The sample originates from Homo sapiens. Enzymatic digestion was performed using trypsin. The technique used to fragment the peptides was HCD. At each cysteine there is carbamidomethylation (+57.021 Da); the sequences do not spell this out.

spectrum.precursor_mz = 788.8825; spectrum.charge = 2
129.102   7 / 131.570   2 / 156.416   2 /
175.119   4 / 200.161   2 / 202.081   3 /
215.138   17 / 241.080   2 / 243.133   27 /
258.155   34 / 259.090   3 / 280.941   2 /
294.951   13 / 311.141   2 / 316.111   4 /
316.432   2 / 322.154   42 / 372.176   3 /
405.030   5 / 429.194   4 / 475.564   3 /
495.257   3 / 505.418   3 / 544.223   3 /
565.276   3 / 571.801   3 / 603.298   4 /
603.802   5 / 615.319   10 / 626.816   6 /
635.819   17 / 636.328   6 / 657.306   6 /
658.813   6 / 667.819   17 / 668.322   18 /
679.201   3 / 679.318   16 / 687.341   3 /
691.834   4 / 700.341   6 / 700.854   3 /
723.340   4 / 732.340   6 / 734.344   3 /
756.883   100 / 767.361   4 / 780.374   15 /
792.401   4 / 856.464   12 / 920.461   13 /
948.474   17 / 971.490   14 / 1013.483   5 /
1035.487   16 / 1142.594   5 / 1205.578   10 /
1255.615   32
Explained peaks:
y1 +R 175.119
y2 +M[Oxidation] 322.154
y4 +KD 565.276
y5 +N 679.318
y6 +I 792.401
y7 +Q 920.461
y8 +D 1035.487
y10 +GL 1205.578
y10^2 603.298
y11^2 +E 667.819
y12^2 +E 732.340
b2 +IE 243.133
b3 +E 372.176
b4 +G 429.194
b6 +LD 657.306
b11 1255.615
y2-CH4SO 258.155
y5-CH4SO 615.319
y7-CH4SO 856.464
y8-CH4SO 971.490
y11-CH4SO^2 635.819
y11-H2O^2 658.813
y12-CH4SO^2 700.341
y12-H2O^2 723.340
b7-H2O 767.361
a2 215.138
p-CH4SO^2 756.883
p-NH3^2 780.374
internal EE-H2O 241.080
internal EE 259.090
internal EEG 316.111
y10^2 13C 603.802
y11^2 13C 668.322
Best match: IEEGLDQINKDM[Oxidation]R
Probability: 99%
Next best: none close
Modifications: oxidation on M12; Formula: C64H109N19O25S; Mass error: -3.7 ppm; Intensity explained: 81%; Taxon: Homo sapiens; Residues the ladder does not order: K10-D11